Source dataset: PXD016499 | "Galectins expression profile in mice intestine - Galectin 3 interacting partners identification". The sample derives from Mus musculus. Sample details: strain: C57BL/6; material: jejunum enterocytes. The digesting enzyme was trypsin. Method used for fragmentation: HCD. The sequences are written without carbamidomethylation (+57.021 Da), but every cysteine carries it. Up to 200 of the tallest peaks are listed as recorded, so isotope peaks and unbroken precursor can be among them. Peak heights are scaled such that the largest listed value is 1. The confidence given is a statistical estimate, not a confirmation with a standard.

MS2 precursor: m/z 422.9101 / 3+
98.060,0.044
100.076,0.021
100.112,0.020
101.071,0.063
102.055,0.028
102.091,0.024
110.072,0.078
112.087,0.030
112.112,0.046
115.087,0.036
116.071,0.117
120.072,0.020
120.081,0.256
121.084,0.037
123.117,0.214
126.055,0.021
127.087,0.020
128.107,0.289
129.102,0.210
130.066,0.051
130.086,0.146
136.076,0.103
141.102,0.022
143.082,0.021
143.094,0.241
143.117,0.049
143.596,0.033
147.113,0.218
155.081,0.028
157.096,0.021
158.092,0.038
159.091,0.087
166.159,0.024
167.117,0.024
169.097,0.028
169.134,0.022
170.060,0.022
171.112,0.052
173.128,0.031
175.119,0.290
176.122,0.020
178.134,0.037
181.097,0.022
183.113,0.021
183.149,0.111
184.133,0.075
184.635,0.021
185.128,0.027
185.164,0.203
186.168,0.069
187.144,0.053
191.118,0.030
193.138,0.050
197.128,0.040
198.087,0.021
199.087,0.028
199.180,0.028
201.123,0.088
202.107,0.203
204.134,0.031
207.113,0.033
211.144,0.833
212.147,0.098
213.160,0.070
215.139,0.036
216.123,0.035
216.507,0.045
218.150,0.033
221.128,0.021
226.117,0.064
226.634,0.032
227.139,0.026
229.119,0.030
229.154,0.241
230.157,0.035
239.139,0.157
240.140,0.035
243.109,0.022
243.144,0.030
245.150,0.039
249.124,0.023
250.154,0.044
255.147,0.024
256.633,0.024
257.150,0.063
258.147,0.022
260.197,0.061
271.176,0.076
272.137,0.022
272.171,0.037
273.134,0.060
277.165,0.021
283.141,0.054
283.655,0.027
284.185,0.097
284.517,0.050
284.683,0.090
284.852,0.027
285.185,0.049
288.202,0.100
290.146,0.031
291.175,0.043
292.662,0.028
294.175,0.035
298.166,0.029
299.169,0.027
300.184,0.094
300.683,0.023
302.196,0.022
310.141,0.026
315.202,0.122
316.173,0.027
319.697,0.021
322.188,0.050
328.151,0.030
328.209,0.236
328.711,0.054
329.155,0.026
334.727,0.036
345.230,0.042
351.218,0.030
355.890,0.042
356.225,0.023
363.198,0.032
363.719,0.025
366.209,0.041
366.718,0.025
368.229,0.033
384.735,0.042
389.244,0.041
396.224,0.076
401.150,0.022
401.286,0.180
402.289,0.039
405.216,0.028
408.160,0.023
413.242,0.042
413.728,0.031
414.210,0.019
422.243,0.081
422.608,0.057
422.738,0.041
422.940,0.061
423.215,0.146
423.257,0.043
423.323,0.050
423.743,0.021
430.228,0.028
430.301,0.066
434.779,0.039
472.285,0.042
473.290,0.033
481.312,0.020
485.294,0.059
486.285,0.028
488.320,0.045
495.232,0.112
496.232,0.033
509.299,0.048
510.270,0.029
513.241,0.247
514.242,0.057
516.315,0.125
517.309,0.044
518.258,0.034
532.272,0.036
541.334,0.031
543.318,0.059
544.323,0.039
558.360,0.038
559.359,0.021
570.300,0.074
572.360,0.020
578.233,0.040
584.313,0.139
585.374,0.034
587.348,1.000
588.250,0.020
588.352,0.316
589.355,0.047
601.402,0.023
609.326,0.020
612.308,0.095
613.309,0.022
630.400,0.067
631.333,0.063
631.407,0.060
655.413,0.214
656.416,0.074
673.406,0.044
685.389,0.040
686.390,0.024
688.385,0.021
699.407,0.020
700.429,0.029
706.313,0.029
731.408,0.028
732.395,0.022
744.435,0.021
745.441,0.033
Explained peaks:
513.241 → b5
328.209 → y6 2+
147.113 → y1
655.413 → y6
129.102 → y1-H2O
130.086 → y1-NH3
584.313 → a6
495.232 → b5-H2O
612.308 → b6
656.416 → y6 iso1
430.301 → y4
101.071 → immonium Q
260.197 → y2
514.242 → b5 iso1
328.711 → y6 2+ iso1
187.144 → y3 2+
558.360 → y5
496.232 → b5-H2O iso1
541.334 → y5-NH3
112.087 → immonium R-NH3
272.137 → b2
613.309 → b6 iso1
559.359 → y5 iso1
319.697 → y6-NH3 2+
Peptide call: DRGPSVPQGLLK
Reliability: 0.99
Could also be: none
Calculated monoisotopic mass: 1265.7092 Da; Error: -0.6 ppm; Bonds covered: 8 of 11; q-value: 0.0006; Species: Mus musculus; Residues whose order the peaks leave open: D1-R2, G3-S5